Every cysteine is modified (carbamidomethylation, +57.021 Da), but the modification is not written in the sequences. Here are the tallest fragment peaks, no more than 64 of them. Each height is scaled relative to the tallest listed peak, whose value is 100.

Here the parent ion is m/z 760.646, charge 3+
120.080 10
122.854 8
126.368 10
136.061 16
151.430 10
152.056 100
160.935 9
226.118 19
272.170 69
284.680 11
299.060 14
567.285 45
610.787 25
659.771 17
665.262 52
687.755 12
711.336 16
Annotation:
272.170 y2 +PR
665.262 y5 +PES[Phospho]
659.771 y11 2+
567.285 y5-H3PO4
610.787 y11-H3PO4 2+
226.118 internal PQ
120.080 immonium F
Putative peptide: MEDEGGFPVPQENGQPES[Phospho]PR
Match probability: 60%
Other possibilities: none of these (40%)
Precursor neutral mass: 2278.916 Da

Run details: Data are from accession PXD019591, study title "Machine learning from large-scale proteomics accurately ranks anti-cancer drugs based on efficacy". Species sampled: Homo sapiens. Sample details: material: cancer cell line. Peptides were generated by digestion with trypsin. Mass spectrometer used: Q Exactive Plus.